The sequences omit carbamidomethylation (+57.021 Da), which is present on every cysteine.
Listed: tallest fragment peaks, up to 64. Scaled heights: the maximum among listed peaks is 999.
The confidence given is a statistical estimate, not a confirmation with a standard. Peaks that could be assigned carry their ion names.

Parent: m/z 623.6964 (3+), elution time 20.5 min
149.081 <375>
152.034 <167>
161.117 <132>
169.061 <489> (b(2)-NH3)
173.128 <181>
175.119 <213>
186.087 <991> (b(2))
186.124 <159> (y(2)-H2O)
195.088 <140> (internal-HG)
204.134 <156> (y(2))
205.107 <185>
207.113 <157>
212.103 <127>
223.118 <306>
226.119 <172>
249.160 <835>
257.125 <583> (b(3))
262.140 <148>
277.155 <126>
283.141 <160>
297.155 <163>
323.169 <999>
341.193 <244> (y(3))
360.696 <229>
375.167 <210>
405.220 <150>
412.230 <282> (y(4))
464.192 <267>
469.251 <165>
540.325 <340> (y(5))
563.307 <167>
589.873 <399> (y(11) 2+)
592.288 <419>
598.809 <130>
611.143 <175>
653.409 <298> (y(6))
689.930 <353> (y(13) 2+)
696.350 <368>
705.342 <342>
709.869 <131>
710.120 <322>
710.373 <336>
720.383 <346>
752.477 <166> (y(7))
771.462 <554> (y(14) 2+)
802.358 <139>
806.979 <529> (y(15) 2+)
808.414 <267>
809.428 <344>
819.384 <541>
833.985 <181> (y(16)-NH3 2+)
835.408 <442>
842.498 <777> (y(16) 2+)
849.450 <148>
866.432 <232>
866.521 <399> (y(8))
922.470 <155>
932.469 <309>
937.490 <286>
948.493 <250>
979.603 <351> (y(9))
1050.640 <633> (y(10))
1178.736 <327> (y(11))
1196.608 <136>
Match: GQAAYSIKAINVLKAHGK (firm, 99%)
Mods: none
Cleavages seen: 14 of 17
From protein: T-complex protein 1 subunit alpha (CCT1, P12613)
Location: 189-206
Measured neutral mass: 1868.067 Da
Residues the ladder does not order: G1-Q2, S6-I7, G17-K18
Further peaks fit a co-eluting peptide: KAHVMEIQLNGGSIEDK [z=3] - y(2) 262.14, b(6) 696.35, y(7) 705.34, b(7) 809.43, y(8) 819.38, y(9) 932.47, b(8) 937.49

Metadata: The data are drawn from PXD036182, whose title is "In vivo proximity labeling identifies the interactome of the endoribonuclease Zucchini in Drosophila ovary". Species of origin: Drosophila melanogaster. Sample conditions: material: ovary; genotype: transgenic Zucchini-TurboID; treatment: bait: Zucchini-TurboID; extract: streptavidin-enriched biotinylated peptides. Digestion: trypsin. For these measurements the instrument was Orbitrap Eclipse and fragmentation was done by HCD.